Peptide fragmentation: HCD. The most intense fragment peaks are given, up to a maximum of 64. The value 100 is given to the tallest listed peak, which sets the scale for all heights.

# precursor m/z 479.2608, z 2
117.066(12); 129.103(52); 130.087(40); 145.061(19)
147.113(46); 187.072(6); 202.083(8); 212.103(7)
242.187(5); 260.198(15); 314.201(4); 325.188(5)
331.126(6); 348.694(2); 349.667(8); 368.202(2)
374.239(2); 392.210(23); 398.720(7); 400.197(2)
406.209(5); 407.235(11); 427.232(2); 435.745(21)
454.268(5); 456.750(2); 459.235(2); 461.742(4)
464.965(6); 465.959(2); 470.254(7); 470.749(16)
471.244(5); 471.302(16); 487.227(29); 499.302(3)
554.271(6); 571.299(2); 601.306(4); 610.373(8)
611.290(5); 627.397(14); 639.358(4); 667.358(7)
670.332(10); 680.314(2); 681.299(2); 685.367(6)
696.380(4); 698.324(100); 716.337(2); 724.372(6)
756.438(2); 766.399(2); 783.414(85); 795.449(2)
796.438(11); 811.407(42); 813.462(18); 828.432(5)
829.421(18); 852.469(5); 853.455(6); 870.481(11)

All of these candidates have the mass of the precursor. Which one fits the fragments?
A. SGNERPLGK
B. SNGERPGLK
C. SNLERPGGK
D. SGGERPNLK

D fits best. Tally of matched b and y ions: 8 for A, 10 for B, 7 for C and 18 for D.

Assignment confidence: 0.99
Marked peaks: a2 117.066, y1-H2O 129.103, y1-NH3 130.087, b2 145.061, y1 147.113, int(GE) 187.072, b3 202.083, int(PN) 212.103, y2-H2O 242.187, y2 260.198, y5++ 314.201, int(PNL) 325.188, b4 331.126, b7++ 349.667, int(RPN) 368.202, y3 374.239, y7-NH3++ 398.720, int(GGER) 400.197, b8++ 406.209, y7++ 407.235, y8-NH3++ 427.232, y8++ 435.745, y4-NH3 454.268, a5 459.235, p-H2O++ 470.254, p-NH3++ 470.749, b5 487.227, y5-NH3 610.373, y5 627.397, a7 670.332, b7-H2O 680.314, b7-NH3 681.299, b7 698.324, y6 756.438, a8 783.414, y7-H2O 795.449, y7-NH3 796.438, b8 811.407, y7 813.462, y8-H2O 852.469, y8-NH3 853.455, y8 870.481